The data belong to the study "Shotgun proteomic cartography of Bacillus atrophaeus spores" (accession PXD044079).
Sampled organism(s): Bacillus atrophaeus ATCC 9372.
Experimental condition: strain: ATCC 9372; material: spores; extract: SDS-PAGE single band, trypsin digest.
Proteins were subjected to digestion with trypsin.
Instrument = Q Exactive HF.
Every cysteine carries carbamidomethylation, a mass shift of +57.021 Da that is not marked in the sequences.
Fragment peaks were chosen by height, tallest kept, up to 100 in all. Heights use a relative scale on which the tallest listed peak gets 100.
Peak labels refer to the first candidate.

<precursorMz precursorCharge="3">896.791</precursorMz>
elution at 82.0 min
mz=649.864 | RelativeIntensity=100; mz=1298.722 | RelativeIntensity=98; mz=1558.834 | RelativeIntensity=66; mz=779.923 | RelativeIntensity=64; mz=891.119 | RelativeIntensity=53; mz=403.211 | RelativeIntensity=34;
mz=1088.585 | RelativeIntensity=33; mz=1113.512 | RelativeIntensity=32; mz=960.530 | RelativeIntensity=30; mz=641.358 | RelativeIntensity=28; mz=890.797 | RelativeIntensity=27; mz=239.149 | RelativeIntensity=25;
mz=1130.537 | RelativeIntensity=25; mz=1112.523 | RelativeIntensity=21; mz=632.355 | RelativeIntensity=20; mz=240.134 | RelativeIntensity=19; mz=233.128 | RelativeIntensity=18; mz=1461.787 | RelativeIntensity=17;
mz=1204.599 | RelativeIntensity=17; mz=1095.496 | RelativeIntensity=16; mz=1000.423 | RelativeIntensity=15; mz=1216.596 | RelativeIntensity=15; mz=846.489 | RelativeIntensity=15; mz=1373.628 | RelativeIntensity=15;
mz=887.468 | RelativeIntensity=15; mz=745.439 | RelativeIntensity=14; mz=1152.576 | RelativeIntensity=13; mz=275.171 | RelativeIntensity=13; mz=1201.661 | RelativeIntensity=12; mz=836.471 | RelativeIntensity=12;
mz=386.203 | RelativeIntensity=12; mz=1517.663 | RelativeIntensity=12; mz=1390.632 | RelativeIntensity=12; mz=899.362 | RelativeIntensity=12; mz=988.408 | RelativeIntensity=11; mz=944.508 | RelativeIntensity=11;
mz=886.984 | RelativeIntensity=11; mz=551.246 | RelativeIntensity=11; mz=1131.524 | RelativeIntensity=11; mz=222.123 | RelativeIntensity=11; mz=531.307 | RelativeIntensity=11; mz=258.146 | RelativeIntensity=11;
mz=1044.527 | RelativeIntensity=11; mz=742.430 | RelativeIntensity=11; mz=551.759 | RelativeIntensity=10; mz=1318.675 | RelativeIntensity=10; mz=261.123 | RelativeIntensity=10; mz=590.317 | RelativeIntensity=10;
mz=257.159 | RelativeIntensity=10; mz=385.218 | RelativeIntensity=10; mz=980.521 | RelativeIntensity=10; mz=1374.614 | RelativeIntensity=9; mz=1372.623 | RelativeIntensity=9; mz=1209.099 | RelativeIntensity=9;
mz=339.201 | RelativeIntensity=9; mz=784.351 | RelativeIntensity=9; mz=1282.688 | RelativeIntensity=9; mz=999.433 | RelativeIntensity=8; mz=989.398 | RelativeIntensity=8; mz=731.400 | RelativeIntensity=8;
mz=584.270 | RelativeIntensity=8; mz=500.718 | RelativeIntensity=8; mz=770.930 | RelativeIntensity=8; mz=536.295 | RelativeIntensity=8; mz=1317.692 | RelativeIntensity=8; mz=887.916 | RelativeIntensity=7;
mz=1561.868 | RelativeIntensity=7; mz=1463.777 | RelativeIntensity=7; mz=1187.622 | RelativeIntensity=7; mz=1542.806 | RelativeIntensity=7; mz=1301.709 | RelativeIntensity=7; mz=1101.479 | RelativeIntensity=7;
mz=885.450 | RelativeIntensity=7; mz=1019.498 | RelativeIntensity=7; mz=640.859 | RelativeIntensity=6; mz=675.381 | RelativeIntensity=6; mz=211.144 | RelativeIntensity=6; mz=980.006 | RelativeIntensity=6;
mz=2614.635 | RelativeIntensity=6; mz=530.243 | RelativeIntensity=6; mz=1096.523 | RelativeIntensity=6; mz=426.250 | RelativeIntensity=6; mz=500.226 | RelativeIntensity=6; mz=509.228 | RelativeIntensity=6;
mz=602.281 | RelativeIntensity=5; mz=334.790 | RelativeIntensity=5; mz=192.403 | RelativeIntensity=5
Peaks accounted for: y3 +PMR (403.211), y4 +K (531.307), y5 +T (632.355), y6 +L (745.439), y7 +T (846.489), y8 +N (960.530), y9 +Q (1088.585), y10 +L (1201.661), y11 +P (1298.722), y11^2+ (649.864), y12 +Y (1461.787), y12^2+ (731.400), y13 +P (1558.834), y13^2+ (779.923), y14^2+ +L (836.471), y15^2+ +T (886.984), y16^2+ +D (944.508), y17^2+ +A (980.006), y18^2+ +E (1044.527), y20^2+ +SE (1152.576), y21^2+ +Q (1216.596), b2 +QK (257.159), b3 +Q (385.218), b9^2+ (509.228), b10 +L (1130.537), b12 +PY (1390.632), y9-NH3^2+ (536.295), y11-H2O^2+ (640.859), y11-NH3^2+ (641.358), y13-H2O^2+ (770.930), b2-H2O (239.149), b2-NH3 (240.134), b5-NH3 (584.270), b7-NH3 (784.351), b8-NH3 (899.362), b9-H2O (999.433), b9-NH3 (1000.423), b9-H2O^2+ (500.226), b9-NH3^2+ (500.718), b10-H2O (1112.523), b10-NH3 (1113.512), b12-H2O (1372.623), b12-NH3 (1373.628), prec-H2O^3+ (890.797), prec-NH3^3+ (891.119), internal-LP (211.144), internal-PY-CO (233.128), internal-PY (261.123), internal-PLQ (339.201)
Interpretation: QKQSEEADTLPYPLQNTLTKPMR
Match probability: 99%
Mods: none | Elemental formula: C116H190N32O39S | Monoisotopic mass: 2687.3589 Da | Matched intensity: 75% | Bonds covered: 18 of 22 | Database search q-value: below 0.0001 | Protein match: Probable nitronate monooxygenase (BATR1942_13470, A0ABN3ZDC5) | Protein's organism: Bacillus atrophaeus | Observed mass: 2687.351 Da